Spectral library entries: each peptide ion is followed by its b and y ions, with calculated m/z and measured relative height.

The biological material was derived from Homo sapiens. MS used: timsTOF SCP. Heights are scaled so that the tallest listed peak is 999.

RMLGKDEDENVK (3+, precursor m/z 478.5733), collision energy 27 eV
246.181[518] <y2>
288.149[691] <b2>
351.192[143] <b6++>
360.224[563] <y3>
401.233[353] <b3>
415.713[826] <b7++>
458.254[999] <b4>
473.227[601] <b8++>
489.267[977] <y4>
537.748[714] <b9++>
586.349[346] <b5>
594.769[789] <b10++>
604.294[473] <y5>
639.306[654] <y11++>
733.336[451] <y6>
830.419[398] <b7>
848.363[639] <y7>

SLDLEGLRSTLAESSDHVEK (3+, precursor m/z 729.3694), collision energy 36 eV
276.155[281] <y2>
316.150[736] <b3>
375.224[410] <y3>
401.190[508] <y7++>
429.234[392] <b4>
442.745[553] <b8++>
465.712[379] <y8++>
501.230[473] <y9++>
512.283[285] <y4>
536.785[424] <b10++>
558.277[433] <b5>
593.327[361] <b11++>
615.298[245] <b6>
627.310[223] <y5>
714.342[468] <y6>
729.863[459] <y13++>
786.405[285] <y14++>
801.374[384] <y7>
814.916[999] <y15++>
879.437[428] <y16++>
884.484[321] <b8>
906.442[450] <b17++>
930.416[268] <y8>
935.979[762] <y17++>
993.492[366] <y18++>
1001.453[178] <y9>
1020.498[575] <b19++>
1072.563[214] <b10>
1256.684[94] <b12>

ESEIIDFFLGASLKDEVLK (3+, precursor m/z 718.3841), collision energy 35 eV
217.082[341] <b2>
260.197[434] <y2>
346.124[696] <b3>
359.265[329] <y3>
459.209[169] <b4>
466.277[266] <y8++>
488.308[535] <y4>
530.306[506] <y10++>
572.293[261] <b5>
586.848[362] <y11++>
603.335[245] <y5>
660.382[539] <y12++>
687.320[131] <b6>
731.430[202] <y6>
733.916[814] <y13++>
791.430[999] <y14++>
833.422[181] <b15++>
834.388[346] <b7>
844.514[400] <y7>
847.972[560] <y15++>
904.514[325] <y16++>
931.546[249] <y8>
969.035[371] <y17++>
1002.583[228] <y9>
1012.551[215] <y18++>
1059.604[282] <y10>
1094.540[274] <b9>
1172.688[169] <y11>
1319.757[148] <y12>

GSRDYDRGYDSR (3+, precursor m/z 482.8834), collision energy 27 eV
262.151[761] <y2>
347.643[999] <b6++>
377.178[761] <y3>
425.694[678] <b7++>
516.231[719] <y8++>
540.241[262] <y4>
573.744[613] <y9++>
579.252[577] <b5>
593.250[416] <b10++>
597.263[773] <y5>
636.766[488] <b11++>

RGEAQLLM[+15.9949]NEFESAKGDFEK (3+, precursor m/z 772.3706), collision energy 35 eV
458.239[999] <b8++>
542.268[448] <b5>
579.782[844] <b10++>
595.272[913] <y5>
655.352[663] <b6>
700.820[77] <y12++>
723.367[801] <y6>
768.436[327] <b7>
794.404[956] <y7>
881.436[698] <y8>
1085.000[887] <b19++>

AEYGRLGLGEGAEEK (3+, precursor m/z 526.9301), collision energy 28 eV
276.155[262] <y2>
360.164[249] <y7++>
374.193[278] <b7++>
405.198[304] <y3>
430.735[269] <b8++>
445.217[201] <y9++>
476.235[370] <y4>
533.257[269] <y5>
552.278[196] <b11++>
577.273[232] <b5>
579.809[60] <y11++>
608.320[745] <y12++>
662.299[104] <y6>
689.852[999] <y13++>
690.357[699] <b6>
719.321[291] <y7>
747.378[161] <b7>
754.373[390] <y14++>
832.405[95] <y8>
860.462[104] <b8>
889.426[201] <y9>
1103.548[245] <b11>

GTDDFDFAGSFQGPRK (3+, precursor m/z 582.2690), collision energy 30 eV
293.177[295] <y5++>
389.130[222] <b4>
400.267[198] <y3>
438.738[274] <y8++>
457.288[316] <y4>
474.257[340] <y9++>
536.199[281] <b5>
547.791[343] <y10++>
585.347[586] <y5>
605.304[409] <y11++>
651.226[222] <b6>
678.838[999] <y12++>
732.415[208] <y6>
736.352[212] <y13++>
793.865[465] <y14++>
819.447[278] <y7>
869.331[87] <b8>
876.469[281] <y8>
947.506[270] <y9>
1094.574[257] <y10>

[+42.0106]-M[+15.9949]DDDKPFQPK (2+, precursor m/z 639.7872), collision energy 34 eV
244.166[999] <y2>
305.080[760] <b2>
372.224[777] <y3>
519.293[700] <y4>
535.134[666] <b4>
616.345[888] <y5>
663.229[85] <b5>
744.440[85] <y6>
859.467[239] <y7>
907.350[316] <b7>
974.494[606] <y8>
1035.409[538] <b8>
1089.521[529] <y9>

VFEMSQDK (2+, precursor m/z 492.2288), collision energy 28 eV
247.144[321] <b2>
376.187[326] <b3>
390.198[258] <y3>
477.230[904] <y4>
608.271[426] <y5>
737.313[999] <y6>
884.382[473] <y7>